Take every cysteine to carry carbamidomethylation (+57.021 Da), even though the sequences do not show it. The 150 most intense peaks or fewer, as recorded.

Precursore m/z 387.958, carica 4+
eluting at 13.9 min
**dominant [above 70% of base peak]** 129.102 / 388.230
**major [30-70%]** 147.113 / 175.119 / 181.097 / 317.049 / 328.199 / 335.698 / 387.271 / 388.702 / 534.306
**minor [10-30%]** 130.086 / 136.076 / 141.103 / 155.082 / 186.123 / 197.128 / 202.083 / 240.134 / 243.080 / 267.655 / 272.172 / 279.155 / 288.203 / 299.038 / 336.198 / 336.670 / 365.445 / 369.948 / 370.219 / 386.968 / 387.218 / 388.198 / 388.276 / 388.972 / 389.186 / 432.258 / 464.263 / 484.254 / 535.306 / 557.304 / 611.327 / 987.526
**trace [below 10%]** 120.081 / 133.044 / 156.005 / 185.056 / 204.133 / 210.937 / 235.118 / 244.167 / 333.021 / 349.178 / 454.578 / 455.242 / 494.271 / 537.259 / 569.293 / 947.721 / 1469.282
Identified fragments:
mz,ion
129.10,y1-H2O+
335.70,b5++
147.11,y1+
130.09,y1-NH3+
240.13,b2-H2O+
279.16,b4++
336.20,b5++ isotope
987.53,b8+
557.30,b4+
494.27,b8++
First choice: KEWLLGM[Oxidation]LGAESAK 70% / something else 30%

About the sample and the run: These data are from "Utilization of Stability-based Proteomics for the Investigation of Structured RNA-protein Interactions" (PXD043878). The sample originates from Homo sapiens. Conditions of this sample: strain: LNCaP; material: nuclear lysate. The digesting enzyme was trypsin. Instrument: Orbitrap Exploris 480, HCD.